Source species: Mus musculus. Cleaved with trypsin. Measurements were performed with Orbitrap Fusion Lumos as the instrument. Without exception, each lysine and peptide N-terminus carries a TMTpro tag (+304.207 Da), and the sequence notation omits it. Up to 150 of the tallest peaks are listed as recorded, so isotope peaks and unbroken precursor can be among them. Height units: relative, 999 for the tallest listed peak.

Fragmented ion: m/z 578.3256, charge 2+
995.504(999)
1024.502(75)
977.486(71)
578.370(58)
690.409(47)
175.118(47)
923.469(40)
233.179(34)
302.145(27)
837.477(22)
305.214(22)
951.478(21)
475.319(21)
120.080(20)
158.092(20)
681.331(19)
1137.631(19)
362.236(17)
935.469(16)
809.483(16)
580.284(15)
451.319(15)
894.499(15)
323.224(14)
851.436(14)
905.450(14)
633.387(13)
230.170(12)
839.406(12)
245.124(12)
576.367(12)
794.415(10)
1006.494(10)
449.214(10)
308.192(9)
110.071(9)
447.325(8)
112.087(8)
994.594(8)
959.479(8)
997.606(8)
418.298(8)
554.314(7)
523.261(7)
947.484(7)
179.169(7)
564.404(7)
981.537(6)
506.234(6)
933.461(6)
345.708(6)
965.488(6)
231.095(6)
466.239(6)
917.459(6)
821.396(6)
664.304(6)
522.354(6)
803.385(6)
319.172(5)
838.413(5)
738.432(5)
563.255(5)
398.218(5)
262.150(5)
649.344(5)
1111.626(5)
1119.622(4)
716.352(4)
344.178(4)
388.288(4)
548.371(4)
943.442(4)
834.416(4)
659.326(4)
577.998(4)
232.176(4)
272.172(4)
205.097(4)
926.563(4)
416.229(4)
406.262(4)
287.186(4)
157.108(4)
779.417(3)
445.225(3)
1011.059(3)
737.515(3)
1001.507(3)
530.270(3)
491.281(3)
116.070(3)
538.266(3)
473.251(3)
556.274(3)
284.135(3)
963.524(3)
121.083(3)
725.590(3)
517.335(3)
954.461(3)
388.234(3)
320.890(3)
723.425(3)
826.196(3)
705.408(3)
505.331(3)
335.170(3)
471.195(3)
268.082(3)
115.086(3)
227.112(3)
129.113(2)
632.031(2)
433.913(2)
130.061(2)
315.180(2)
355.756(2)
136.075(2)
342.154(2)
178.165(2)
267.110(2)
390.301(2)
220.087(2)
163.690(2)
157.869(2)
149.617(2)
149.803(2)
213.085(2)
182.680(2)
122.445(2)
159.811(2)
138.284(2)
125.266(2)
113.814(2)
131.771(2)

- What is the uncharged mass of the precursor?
  (m/z − 1.00728) × 2 = 1154.637 Da.

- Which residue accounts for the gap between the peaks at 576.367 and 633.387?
  Peak-to-peak difference 57.020; matches glycine (G), residue mass 57.021.

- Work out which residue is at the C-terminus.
  R, that is, arginine.

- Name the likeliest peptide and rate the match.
  * GLTGGFGSR (confident)

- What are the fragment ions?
  112.087: imm(R-NH3)
120.080: imm(F)
121.083: imm(F) isotope
129.113: imm(R)
157.108: y1-H2O
158.092: y1-NH3
175.118: y1
245.124: y2-NH3
262.150: y2
302.145: y3-NH3
305.214: intact tag
319.172: y3
362.236: b1
447.325: a2
449.214: y4-NH3
466.239: y4
475.319: b2
506.234: y5-NH3
523.261: y5
548.371: a3
563.255: y6-NH3
576.367: b3
580.284: y6
633.387: b4
664.304: y7-NH3
681.331: y7
690.409: b5
794.415: y8
809.483: a6
837.477: b6
894.499: b7
963.524: b8-H2O
981.537: b8

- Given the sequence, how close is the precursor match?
  By calculation the m/z is 578.3257, which means an error of -0.2 ppm.